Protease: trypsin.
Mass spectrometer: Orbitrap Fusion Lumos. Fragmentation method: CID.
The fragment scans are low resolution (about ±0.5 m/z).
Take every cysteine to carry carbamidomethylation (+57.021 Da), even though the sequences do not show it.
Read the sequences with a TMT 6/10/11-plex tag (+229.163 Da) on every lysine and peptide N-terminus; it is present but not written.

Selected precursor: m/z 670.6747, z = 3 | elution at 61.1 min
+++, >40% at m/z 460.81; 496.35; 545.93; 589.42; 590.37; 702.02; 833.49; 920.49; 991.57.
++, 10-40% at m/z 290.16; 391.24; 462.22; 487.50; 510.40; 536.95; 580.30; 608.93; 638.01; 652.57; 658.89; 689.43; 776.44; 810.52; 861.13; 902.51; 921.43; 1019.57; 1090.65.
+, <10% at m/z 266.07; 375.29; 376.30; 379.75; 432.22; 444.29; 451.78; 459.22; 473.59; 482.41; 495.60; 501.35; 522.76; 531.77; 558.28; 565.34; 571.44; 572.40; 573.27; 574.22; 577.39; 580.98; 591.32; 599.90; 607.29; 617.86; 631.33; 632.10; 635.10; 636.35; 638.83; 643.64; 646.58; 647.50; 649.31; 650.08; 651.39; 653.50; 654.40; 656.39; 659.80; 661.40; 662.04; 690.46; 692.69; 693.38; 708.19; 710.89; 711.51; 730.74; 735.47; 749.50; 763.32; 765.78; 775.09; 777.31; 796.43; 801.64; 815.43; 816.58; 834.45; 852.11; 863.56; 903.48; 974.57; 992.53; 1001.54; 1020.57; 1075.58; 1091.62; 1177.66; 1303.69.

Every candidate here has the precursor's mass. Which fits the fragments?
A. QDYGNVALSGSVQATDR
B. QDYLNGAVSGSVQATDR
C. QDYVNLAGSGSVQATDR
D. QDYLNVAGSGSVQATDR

(B)
Compare the matched b and y ions: 15 for A, 21 for B, 16 for C and 17 for D.

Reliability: 0.99
Identified fragments:
290.16	y2
391.24	y3
444.29	y4-H2O
460.81	y9²⁺
462.22	y4
496.35	b7²⁺
510.40	y10²⁺
536.95	b8-H2O²⁺ or y11-H2O²⁺
545.93	y11²⁺ or b8²⁺
580.30	b9-H2O²⁺
589.42	b9²⁺
590.37	y5
591.32	y5+i
608.93	b10-H2O²⁺
617.86	b10²⁺
631.33	y13²⁺
636.35	b3
652.57	b11-H2O²⁺
661.40	b11²⁺
689.43	y6
690.46	y6+i
702.02	b12-H2O²⁺
710.89	b12²⁺
749.50	b4
776.44	y7
777.31	y7+i
810.52	b14²⁺
815.43	y8-H2O
816.58	y8-H2O+i
833.49	y8
834.45	y8+i
861.13	b15²⁺
863.56	b5
902.51	b6-H2O or y9-H2O
920.49	y9 or b6
974.57	b7-NH3
991.57	b7
992.53	b7+i
1019.57	y10
1020.57	y10+i
1090.65	y11 or b8
1177.66	b9
1303.69	b11-H2O